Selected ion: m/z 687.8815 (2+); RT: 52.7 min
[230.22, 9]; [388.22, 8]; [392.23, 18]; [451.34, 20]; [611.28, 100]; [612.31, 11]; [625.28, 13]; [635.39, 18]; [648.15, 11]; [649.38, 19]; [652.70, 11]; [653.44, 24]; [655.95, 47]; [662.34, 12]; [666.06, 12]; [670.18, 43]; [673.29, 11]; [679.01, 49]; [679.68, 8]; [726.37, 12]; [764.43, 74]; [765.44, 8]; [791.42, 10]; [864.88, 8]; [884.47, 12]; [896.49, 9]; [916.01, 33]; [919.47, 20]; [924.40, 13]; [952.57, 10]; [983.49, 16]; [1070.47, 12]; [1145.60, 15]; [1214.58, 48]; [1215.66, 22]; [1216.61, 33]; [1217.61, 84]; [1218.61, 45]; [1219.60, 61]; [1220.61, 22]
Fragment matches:
392.23  b1
451.34  y1
611.28  y2
612.31  y2 isotope
649.38  b4
679.01  precursor-H2O^2+
726.37  y3
764.43  b5
765.44  b5 isotope
896.49  y5
924.40  b6
983.49  y6
Call: (tmtpro)-SSGIDC(cam)K(tmtpro)
Confidence: 99%
Modifications: a TMTpro tag on the N-terminus, carbamidomethylation on C6 and a TMTpro tag on K7
Chemical formula: C45[13C]14H101N11[15N]4O19S
Calculated mass: 1373.7470 Da
Mass error: +1.1 ppm
Share of listed intensity explained: 34%
Bonds covered: 5 of 6
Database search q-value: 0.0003
Source protein: E3 ubiquitin-protein ligase HERC2 (HERC2, O95714)
Location: 2897-2903
Organism: Homo sapiens
Neutral mass: 1373.748 Da

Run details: This one is from Homo sapiens. Sample conditions: strain: HEK293; material: streptavidin pulldown of cell lysate; extract: biotinylated proteins (BASU proximity labelling, streptavidin enrichment); mixed conditions: ZIKV sfRNA-BoxB or control RNA motif, Zika virus or mock infection. Proteins were digested with trypsin. The instrument in this experiment was Q Exactive HF; ions were fragmented by CID. Expect fragment mass errors of up to 0.5 m/z.